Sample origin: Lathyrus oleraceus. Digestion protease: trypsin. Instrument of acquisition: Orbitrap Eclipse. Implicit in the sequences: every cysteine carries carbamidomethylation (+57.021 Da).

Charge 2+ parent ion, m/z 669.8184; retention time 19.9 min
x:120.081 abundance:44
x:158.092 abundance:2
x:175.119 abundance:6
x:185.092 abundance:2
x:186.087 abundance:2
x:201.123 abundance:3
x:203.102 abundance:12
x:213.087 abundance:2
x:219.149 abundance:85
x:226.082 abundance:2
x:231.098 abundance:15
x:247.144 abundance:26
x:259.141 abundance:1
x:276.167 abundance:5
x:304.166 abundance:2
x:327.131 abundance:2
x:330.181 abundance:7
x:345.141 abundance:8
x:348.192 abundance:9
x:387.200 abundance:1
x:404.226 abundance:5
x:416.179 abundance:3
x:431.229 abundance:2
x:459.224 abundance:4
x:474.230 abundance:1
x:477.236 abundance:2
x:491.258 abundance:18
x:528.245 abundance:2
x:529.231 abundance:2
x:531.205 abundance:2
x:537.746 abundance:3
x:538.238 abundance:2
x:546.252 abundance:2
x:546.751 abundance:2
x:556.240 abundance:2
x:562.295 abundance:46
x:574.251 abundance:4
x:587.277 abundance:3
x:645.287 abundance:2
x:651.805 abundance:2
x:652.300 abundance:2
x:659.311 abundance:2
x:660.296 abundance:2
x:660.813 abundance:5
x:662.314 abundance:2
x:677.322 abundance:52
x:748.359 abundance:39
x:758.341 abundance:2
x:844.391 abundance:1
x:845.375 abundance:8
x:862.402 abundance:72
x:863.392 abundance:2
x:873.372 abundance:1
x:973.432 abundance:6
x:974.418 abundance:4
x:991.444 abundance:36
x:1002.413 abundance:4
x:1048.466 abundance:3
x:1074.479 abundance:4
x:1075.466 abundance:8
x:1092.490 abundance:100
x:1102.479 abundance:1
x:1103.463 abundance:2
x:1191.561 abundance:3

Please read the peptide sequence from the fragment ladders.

The precursor's neutral mass is 1337.622 Da, given m/z 669.8184 and charge 2+.

Take water plus a proton (19.018) as the start and read the y series from the C-terminus:
y1 175.119: +156.101 = R
y2 276.167: +101.048 = T
y3 404.226: +128.059 = Q
y4 491.258: +87.032 = S
y5 562.295: +71.037 = A
y6 677.322: +115.027 = D
y7 748.359: +71.037 = A
y8 862.402: +114.043 = N
y9 991.444: +129.042 = E
y10 1092.490: +101.046 = T
y11 1191.561: +99.071 = V
Final y -> MH+: 147.07 = F

From a start of one proton (1.007), the b ions read from the N-terminal end:
b2 247.144: +246.137 = a gap that could be F + V
b3 348.192: +101.048 = T
b4 477.236: +129.044 = E
b6 662.314: +185.078 = a gap that could be A + N, or G + Q

The peptide assignment is FVTENADASQTR, for which the calculated mass is 1337.621 Da.

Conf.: 99%
Ions assigned:
Imm-F: 120.081
y1-17: 158.092
y1: 175.119
NA internal: 186.087
VT internal: 201.123
TE-28 internal: 203.102
TE-18 internal: 213.087
a2: 219.149
TE internal: 231.098
b2: 247.144
y2-17: 259.141
y2: 276.167
TEN-18 internal: 327.131
b3-18: 330.181
TEN internal: 345.141
b3: 348.192
y3-17: 387.200
y3: 404.226
TENA internal: 416.179
b4-18: 459.224
y4-17: 474.230
b4: 477.236
y4: 491.258
y10-18(2+): 537.746
y10-17(2+): 538.238
y10(2+): 546.751
y5: 562.295
b5-17: 574.251
y11-18(2+): 587.277
b6-17: 645.287
y6-18: 659.311
y6-17: 660.296
precursor-18(2+): 660.813
b6: 662.314
y6: 677.322
y7: 748.359
y8-18: 844.391
y8-17: 845.375
y8: 862.402
y9-18: 973.432
y9-17: 974.418
y9: 991.444
y10-18: 1074.479
y10-17: 1075.466
y10: 1092.490
y11: 1191.561